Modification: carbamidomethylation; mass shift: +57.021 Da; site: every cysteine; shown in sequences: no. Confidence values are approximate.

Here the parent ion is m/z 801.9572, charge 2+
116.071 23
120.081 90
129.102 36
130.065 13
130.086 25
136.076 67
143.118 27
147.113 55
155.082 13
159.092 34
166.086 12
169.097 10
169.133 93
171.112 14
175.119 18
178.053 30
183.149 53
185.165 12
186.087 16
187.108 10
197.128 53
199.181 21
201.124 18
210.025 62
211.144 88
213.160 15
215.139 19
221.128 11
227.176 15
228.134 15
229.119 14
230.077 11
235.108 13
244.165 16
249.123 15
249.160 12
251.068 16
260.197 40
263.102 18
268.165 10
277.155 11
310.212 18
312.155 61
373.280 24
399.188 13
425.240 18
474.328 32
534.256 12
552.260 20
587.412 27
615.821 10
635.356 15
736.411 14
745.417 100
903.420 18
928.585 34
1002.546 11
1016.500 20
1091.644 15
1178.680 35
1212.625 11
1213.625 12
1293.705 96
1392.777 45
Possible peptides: {"IPVDSYNNILTLLK": 0.99}
Elemental formula: C74H123N17O22; Cleavages seen: 12 of 13; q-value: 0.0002; Neutral mass: 1601.900 Da
Identified fragments: 147.113 y1, 260.197 y2, 373.280 y3, 474.328 y4, 587.412 y5, 928.585 y8, 1091.644 y9, 1178.680 y10, 1293.705 y11, 1392.777 y12, 745.417 y13++, 211.144 b2, 310.212 b3, 425.240 b4, 903.420 b8, 1016.500 b9, 129.102 y1-H2O, 130.086 y1-NH3, 736.411 y13-H2O++, 1212.625 b11-H2O, 183.149 a2, 169.133 int(PV-CO), 197.128 int(PV), 199.181 int(IL-CO), 215.139 int(LT), 227.176 int(IL), 228.134 int(NI), 312.155 int(PVD), 399.188 int(PVDS), 136.076 imm(Y), 1213.625 b11-H2O isotope

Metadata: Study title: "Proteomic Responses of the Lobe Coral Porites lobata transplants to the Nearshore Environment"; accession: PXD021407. Taxon: Porites lobata. Sample details: material: coral fragment; extract: host S9 post-mitochondrial protein fraction, tryptic digest. The digesting enzyme was trypsin. Fragmentation was carried out by HCD, with Q Exactive as the instrument.